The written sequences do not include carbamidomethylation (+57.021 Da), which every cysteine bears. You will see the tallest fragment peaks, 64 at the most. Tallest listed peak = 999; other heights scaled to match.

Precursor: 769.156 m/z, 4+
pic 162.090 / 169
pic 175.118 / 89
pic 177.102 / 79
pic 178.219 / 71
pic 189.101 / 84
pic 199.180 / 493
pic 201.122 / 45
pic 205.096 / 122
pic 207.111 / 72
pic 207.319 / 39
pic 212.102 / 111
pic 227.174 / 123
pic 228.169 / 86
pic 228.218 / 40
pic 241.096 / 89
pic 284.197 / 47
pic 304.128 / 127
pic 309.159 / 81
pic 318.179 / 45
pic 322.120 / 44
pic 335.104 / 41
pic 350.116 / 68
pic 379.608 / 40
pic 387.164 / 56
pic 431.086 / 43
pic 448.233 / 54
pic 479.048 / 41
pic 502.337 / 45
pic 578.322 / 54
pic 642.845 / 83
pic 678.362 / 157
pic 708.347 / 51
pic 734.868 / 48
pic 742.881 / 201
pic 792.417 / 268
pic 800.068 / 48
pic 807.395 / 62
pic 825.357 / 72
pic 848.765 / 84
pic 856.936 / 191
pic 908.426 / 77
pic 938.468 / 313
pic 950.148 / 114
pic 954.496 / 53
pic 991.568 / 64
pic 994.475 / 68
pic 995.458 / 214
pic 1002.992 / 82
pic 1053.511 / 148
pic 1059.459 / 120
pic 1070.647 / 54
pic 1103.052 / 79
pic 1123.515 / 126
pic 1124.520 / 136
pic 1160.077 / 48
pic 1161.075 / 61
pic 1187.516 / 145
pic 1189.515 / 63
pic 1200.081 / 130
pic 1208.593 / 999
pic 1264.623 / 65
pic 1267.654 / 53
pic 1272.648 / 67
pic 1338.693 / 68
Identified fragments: 175.118 [y1 +R], 578.322 [y9++], 642.845 [y10++ +E], 678.362 [y11++ +A], 742.881 [y12++ +E], 792.417 [y13++ +V], 856.936 [y14++ +E], 938.468 [y15++ +Y], 1002.992 [y16++ +E], 1053.511 [y17++ +T], 1103.052 [y18++ +V], 1160.077 [y19++ +N], 1208.593 [y20++ +P], 1272.648 [y21++ +K], 848.765 [y21+++], 227.174 [b2 +LL], 284.197 [b3 +G], 954.496 [y7-NH3], 1267.654 [y10-NH3], 1338.693 [y11-NH3], 994.475 [y16-NH3++], 1200.081 [y20-NH3++], 199.180 [a2], 177.102 [internal-GF-CO], 201.122 [internal-VT], 205.096 [internal-GF], 212.102 [internal-PN], 228.169 [internal-VK], 318.179 [internal-LGF]
Likeliest peptide: LLGFVKPNVTEYEVEAELAHEFIRNR
Certainty: very high, 99%
Modifications: none | Calculated mass: 3072.6033 Da | Matched intensity: 62% | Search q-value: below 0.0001 | Source protein: Xaa-Pro aminopeptidase (Fjoh_0688, A5FM47) | Position in protein: 201-226 | Organism: Flavobacterium johnsoniae | Order taken from the database: F4-V5, L18-N25

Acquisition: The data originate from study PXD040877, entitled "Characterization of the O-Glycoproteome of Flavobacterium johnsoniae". The biological source of the sample is Flavobacterium johnsoniae UW101. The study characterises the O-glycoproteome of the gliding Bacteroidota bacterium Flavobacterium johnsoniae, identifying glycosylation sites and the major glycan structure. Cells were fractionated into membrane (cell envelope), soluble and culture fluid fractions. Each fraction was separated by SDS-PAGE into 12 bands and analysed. Experimental condition: strain: UW101; extract: SDS-PAGE gel bands, trypsin digest. Digestion protease: trypsin. The instrument in this experiment was Orbitrap Fusion Lumos.